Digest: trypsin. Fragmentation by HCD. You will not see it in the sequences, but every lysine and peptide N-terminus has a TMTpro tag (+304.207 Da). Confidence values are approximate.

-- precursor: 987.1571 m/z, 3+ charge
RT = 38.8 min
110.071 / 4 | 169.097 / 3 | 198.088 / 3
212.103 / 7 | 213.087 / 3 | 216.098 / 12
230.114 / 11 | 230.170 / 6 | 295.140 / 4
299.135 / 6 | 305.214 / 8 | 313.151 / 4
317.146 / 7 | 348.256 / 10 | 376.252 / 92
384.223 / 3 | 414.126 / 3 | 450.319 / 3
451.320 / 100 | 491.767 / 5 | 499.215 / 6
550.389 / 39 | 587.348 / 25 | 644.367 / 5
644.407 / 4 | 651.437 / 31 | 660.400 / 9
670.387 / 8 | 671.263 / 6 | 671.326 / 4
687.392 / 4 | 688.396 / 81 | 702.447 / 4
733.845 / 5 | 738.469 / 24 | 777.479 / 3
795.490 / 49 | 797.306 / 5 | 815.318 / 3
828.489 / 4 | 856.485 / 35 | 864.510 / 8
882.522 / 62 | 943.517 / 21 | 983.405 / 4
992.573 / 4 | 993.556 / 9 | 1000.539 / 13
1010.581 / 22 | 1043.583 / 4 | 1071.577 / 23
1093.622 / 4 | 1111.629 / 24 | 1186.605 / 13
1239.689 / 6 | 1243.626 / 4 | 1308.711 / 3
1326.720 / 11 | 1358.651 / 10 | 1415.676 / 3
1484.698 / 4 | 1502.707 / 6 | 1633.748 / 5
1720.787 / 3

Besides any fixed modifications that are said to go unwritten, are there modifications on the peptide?
Modified: yes (deamidation on N10).

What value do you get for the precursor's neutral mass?
2958.449 Da, from (m/z − 1.00728) × 3.

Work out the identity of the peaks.
451.320 y1 +K | 550.389 y2 +V | 651.437 y3 +T | 738.469 y4 +S | 795.490 y5 +G | 882.522 y6 +S | 1010.581 y7 +Q | 1111.629 y8 +T | 1239.689 y9 +Q | 1326.720 y10 +S | 376.252 b1 +A | 587.348 b3 +PN | 688.396 b4 +T | 856.485 b6 +PA | 943.517 b7 +S | 1000.539 b8 +G | 1071.577 b9 +A | 1186.605 b10 +N(deam) | 1243.626 b11 +G | 1358.651 b12 +D | 1415.676 b13 +G | 1502.707 b14 +S | 1633.748 b15 +M | 1720.787 b16 +S | 777.479 y5-H2O | 864.510 y6-H2O | 992.573 y7-H2O | 993.556 y7-NH3 | 1093.622 y8-H2O | 1308.711 y10-H2O | 670.387 b4-H2O | 1484.698 b14-H2O | 348.256 a1 | 660.400 a4 | 828.489 a6 | 1043.583 a9 | 169.097 int PA | 198.088 int NT-H2O | 212.103 int PN | 216.098 int NT | 230.114 int QT | 295.140 int PNT-H2O | 299.135 int SQT-H2O | 313.151 int PNT | 317.146 int SQT | 499.215 int PASGAN(deam) | 305.214 whole tag

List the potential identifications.
APNTPASGAN(deam)GDGSMSQTQSGSTVK
P(correct): 99%
Not ruled out: -

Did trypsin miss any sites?
None were missed.

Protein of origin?
Protease 1 (P15636, Achromobacter lyticus), residues 287 to 311.

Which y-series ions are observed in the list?
y1, y2, y3, y4, y5, y6, y7, y8, y9 and y10.